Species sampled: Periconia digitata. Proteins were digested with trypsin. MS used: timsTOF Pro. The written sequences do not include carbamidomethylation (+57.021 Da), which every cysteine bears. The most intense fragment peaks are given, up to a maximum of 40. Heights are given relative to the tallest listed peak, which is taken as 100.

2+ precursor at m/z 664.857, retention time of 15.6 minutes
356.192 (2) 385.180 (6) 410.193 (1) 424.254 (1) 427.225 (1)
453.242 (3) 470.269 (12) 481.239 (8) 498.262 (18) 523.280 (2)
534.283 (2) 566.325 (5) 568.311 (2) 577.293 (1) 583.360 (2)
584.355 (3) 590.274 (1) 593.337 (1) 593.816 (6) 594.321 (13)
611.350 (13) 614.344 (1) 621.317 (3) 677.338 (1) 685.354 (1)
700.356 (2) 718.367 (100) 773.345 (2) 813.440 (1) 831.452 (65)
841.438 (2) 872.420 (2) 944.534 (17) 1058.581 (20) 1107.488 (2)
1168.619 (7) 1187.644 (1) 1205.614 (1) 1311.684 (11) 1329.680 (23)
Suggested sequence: AAQNIIPSSTGAAK [firm]
Elemental formula: C56H97N17O20; Calculated mass: 1327.7096 Da; Share of listed intensity explained: 81%; Cleavages seen: 7 of 13; Protein: Glyceraldehyde-3-phosphate dehydrogenase (PDIGIT_LOCUS4176, A0A9W4U990); Position in protein: 201-214; Taxon: Periconia digitata; Order not fixed by the main ion series: S9-K14
Annotated peaks: 356.192 = int(QNI); 385.180 = b4; 427.225 = int(AQNI); 470.269 = a5; 481.239 = b5-17; 498.262 = b5; 534.283 = y6; 593.337 = b6-18; 593.816 = y12^2+; 594.321 = b6-17; 611.350 = b6; 621.317 = y7; 700.356 = y8-18; 718.367 = y8; 813.440 = y9-18; 831.452 = y9; 944.534 = y10; 1058.581 = y11; 1168.619 = y12-18